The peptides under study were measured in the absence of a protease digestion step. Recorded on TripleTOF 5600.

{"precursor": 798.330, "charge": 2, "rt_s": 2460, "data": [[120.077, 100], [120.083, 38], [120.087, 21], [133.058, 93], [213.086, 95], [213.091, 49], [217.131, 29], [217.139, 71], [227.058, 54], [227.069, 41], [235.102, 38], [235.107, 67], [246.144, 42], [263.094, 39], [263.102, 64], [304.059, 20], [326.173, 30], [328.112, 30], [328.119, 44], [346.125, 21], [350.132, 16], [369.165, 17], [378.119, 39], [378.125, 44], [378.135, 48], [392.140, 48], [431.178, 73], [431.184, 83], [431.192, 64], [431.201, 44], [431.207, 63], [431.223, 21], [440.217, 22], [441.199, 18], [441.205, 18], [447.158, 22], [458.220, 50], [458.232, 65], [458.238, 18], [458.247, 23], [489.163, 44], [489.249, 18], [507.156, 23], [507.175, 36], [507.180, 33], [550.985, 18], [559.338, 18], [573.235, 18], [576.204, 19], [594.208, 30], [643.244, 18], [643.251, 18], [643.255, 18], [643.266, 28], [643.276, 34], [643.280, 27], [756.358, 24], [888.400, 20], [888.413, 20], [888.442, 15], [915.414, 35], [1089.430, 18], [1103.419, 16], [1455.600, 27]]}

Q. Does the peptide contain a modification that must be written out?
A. Yes, it has acetylation on the N-terminus.

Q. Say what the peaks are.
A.
| m/z | ion |
|---|---|
| 133.058 | y1 |
| 246.144 | y2 |
| 458.220 | y4 |
| 573.235 | y5 |
| 888.413 | y8 |
| 392.140 | b3 |
| 507.175 | b4 |
| 594.208 | b5 |
| 440.217 | y4-H2O |
| 441.199 | y4-NH3 |
| 227.069 | b2-H2O |
| 489.163 | b4-H2O |
| 576.204 | b5-H2O |
| 326.173 | internal PDL |
| 328.112 | internal DPD |
| 350.132 | internal FDS |
| 378.125 | internal DFD |
| 431.192 | internal PFAD |
| 643.266 | internal PFADPD |
| 120.083 | F immonium |

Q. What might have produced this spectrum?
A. [+42.0106]-SDFDSNPFADPDLN (very high)

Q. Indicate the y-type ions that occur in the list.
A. y1, y2, y4, y5 and y8.

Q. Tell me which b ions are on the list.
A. b3, b4 and b5.

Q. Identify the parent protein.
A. Secretory carrier-associated membrane protein 1 (SCAMP1, O15126), residues 2 to 15.

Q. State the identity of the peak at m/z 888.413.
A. The peak at m/z 888.413 is assigned to y8, which represents the last 8 residues (PFADPDLN), charge 1+.